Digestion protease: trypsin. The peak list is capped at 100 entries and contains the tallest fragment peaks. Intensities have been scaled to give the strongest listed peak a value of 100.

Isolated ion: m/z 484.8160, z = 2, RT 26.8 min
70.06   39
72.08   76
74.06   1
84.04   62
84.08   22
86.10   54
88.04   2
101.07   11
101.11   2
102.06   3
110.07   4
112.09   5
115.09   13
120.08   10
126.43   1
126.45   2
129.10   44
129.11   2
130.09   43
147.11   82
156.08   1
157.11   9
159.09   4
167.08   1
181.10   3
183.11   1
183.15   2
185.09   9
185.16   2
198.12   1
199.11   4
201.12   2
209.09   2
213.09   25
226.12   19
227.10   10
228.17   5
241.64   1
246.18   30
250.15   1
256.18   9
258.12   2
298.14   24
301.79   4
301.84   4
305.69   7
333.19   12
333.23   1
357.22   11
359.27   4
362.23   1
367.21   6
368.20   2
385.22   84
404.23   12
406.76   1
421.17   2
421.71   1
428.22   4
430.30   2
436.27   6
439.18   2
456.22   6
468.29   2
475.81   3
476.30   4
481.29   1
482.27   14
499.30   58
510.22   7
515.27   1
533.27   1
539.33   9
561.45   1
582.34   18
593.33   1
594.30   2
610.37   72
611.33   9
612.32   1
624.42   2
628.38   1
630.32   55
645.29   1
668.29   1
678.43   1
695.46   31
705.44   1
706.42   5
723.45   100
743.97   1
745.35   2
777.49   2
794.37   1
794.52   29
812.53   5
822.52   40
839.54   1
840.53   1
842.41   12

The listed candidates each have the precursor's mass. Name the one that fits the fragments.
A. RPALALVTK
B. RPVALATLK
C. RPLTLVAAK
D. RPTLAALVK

Best fit: D
The matched b and y ions number 3 for A, 3 for B, 4 for C and 12 for D.

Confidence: 0.99
Fragment matches: 72.08 -> imm. V, 74.06 -> imm. T, 84.08 -> imm. K-NH3, 86.10 -> imm. L/I, 101.11 -> imm. K, 112.09 -> imm. R-NH3, 129.10 -> y1-H2O+, 129.11 -> a1+, 130.09 -> y1-NH3+, 147.11 -> y1+, 181.10 -> int. PT-H2O, 199.11 -> int. PT, 246.18 -> y2+, 305.69 -> b6++, 359.27 -> y3+, 362.23 -> b7++, 430.30 -> y4+, 468.29 -> b4+, 475.81 -> prec-H2O++, 476.30 -> prec-NH3++, 539.33 -> b5+, 610.37 -> b6+, 695.46 -> a7+, 705.44 -> b7-H2O+, 706.42 -> b7-NH3+, 723.45 -> b7+, 794.52 -> y8-H2O+, 812.53 -> y8+, 822.52 -> b8+
Likely interfering peptide: RVEPQPDPEAWK, 3+, precursor 484.58. Ions: 256.18 -> b2+, 333.19 -> y2+, 385.22 -> b3+, 404.23 -> y3+, 482.27 -> b4+, 533.27 -> y4+, 630.32 -> y5+, 745.35 -> y6+, 842.41 -> y7+